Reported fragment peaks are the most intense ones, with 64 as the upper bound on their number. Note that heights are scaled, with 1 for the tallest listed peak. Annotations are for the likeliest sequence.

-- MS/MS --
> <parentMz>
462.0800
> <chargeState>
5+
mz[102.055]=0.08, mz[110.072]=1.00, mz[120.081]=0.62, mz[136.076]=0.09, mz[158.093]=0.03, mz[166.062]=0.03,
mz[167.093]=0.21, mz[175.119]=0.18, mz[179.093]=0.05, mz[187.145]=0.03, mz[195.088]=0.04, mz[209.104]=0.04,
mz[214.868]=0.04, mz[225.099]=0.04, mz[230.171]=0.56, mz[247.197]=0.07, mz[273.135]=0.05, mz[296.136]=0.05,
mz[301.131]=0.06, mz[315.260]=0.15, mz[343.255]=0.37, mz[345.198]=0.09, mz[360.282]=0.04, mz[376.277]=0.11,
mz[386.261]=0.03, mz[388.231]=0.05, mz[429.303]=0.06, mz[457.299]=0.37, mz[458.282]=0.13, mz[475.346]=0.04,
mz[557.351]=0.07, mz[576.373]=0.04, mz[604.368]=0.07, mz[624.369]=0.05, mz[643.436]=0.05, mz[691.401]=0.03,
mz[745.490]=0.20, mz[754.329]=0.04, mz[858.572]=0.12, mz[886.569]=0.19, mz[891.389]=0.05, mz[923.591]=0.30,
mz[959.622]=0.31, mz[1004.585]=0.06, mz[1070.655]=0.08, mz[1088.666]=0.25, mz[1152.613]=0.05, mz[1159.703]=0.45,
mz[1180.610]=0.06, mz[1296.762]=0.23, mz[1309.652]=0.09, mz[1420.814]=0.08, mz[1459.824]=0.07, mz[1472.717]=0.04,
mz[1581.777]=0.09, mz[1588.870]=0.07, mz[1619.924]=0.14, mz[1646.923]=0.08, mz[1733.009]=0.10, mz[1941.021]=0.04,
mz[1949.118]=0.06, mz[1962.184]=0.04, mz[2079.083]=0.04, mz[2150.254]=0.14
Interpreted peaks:
- tag ion, 230.17
- y6, 886.57
- y12-NH3, 1619.92
- b2, 458.28
- y1, 376.28
- y13-NH3, 1733.01
- b1, 345.20
- Imm-E, 102.06
- b10, 1420.81
- b12-NH3, 1646.92
- b3, 557.35
- y4, 643.44
- y15, 1962.18
- y2, 475.35
Peptide call: [TMT6plex]-DLVIERPRPDSRPAVK[TMT6plex]
Est. probability: 90%
Alternatives: none
Mods: a TMT 6/10/11-plex tag on the N-terminus and a TMT 6/10/11-plex tag on K16
Precursor mass error: +0.0 ppm
Intensity explained: 21%
Bond coverage: 7 of 15
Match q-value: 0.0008
Protein: Protein PRRC2C (PRRC2C, Q9Y520)
Observed mass: 2305.364 Da

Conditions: Sample species: Homo sapiens. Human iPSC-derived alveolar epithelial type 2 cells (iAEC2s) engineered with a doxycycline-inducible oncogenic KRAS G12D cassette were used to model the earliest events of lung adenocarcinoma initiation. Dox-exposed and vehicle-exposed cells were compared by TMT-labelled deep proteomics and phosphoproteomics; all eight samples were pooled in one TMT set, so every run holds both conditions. Recorded for this sample: strain: iPSC line with NKX2-1 GFP and SFTPC tdTomato reporters; material: iPSC-derived alveolar epithelial type 2 cells; genotype: doxycycline-inducible KRAS G12D in AAVS1; extract: whole proteome; tmt mix: doxycycline vs vehicle. Digestion protease: trypsin. Source instrument: Q Exactive HF-X. Multiply charged fragments may be listed at their singly charged m/z, since the data were charge-deconvoluted.